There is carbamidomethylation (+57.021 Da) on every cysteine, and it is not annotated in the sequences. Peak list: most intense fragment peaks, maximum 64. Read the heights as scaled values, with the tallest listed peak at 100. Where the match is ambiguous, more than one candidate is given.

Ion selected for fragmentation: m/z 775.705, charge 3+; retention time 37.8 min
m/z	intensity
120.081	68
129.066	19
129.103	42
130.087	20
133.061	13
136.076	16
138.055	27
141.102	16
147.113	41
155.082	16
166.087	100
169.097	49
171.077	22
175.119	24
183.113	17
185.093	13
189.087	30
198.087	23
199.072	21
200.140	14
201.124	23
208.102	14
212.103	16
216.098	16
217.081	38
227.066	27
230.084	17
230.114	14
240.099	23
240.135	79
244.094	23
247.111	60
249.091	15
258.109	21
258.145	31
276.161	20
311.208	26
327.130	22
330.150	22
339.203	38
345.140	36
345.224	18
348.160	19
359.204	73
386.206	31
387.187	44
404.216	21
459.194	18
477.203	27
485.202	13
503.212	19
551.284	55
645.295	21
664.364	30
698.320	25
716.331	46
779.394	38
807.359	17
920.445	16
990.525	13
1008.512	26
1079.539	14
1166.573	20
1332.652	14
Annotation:
- 147.11: y1 +K
- 404.22: y3 +QE
- 551.28: y4 +F
- 664.36: y5 +L
- 779.39: y6 +D
- 1008.51: y8 +TQ
- 1079.54: y9 +A
- 1166.57: y10 +S
- 247.11: b2 +VM[Oxidation]
- 348.16: b3 +T
- 477.20: b4 +E
- 645.30: b6 +PA
- 716.33: b7 +A
- 129.10: y1-H2O
- 130.09: y1-NH3
- 258.15: y2-H2O
- 386.21: y3-H2O
- 387.19: y3-NH3
- 183.11: b2-CH4SO
- 330.15: b3-H2O
- 459.19: b4-H2O
- 698.32: b7-H2O
- 240.14: internal PAA
- 327.13: internal SEQ-H2O
- 339.20: internal PAAV
- 345.14: internal SEQ
- 120.08: Imm-F
Ranking:
#1 VM[Oxidation]TEPAAVSEQSATQDLFQEK, probability 0.99
Molecular formula: C98H157N25O38S
Share of listed intensity explained: 51%
Bond coverage: 13 of 20
From protein: Microtubule-associated protein (MAP2, A0ABI7YUH5)
Observed mass: 2324.093 Da
Order taken from the database: V1-M2, P5-A6, V8-Q11, T14-Q15, Q19-E20

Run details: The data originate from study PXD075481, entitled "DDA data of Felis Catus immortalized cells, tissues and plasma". Sample from Felis catus. Sample conditions: material: brain tissue; health: healthy. The sample was digested using trypsin. Mass spectrometer: Q Exactive HF. Fragmentation method: HCD.